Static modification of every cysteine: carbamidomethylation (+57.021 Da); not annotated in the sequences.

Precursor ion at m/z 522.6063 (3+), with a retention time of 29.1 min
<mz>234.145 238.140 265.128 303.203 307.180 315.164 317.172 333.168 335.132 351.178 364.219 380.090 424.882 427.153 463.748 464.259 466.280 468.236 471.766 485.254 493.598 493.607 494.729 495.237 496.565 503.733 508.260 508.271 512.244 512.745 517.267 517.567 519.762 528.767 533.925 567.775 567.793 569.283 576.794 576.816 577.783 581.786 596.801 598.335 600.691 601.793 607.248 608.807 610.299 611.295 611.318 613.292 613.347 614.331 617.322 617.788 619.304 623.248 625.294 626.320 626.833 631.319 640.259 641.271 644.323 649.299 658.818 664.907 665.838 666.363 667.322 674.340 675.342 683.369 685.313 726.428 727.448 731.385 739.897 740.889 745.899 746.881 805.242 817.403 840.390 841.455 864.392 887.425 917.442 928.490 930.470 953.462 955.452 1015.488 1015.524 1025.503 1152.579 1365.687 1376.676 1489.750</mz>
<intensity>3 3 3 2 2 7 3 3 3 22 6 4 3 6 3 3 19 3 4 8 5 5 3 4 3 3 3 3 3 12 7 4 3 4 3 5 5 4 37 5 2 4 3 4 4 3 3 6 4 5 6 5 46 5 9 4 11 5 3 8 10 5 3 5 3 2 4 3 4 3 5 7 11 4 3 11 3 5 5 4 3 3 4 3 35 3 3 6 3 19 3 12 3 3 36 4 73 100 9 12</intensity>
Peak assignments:
466.28,y3 +YRK
613.35,y4 +F
307.18,y4(2+)
726.43,y5 +I
841.46,y6 +D
928.49,y7 +S
1015.52,y8 +S
508.26,y8(2+)
1152.58,y9 +H
576.79,y9(2+)
626.32,y10(2+) +V
1365.69,y11 +N
739.90,y12(2+) +I
493.60,y12(3+)
315.16,b3 +SIN
840.39,b8
953.46,b9 +I
567.79,y9-H2O(2+)
617.32,y10-H2O(2+)
674.34,y11-H2O(2+)
731.39,y12-NH3(2+)
468.24,b9-H2O(2+)
351.18,int NVH
464.26,int INVH
Putative peptide: SINVHSSDIFYRK
Assignment confidence: confident, 99%
Elemental formula: C70H108N20O21
Monoisotopic mass: 1564.7998 Da
Protein match: Uridine phosphorylase (deoD, A0A3M7TEY6)
Position in protein: 150-162
Residues the ladder does not order: Y11-K13

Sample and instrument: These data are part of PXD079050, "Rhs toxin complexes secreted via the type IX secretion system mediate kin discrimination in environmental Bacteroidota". In terms of species, the sample is from Chryseobacterium nematophagum. Sample conditions: material: culture supernatant (secreted proteins); genotype: wild type; time: overnight culture; extract: TCA precipitation. The peptides come from proteins digested with trypsin. Analysis was carried out on timsTOF HT.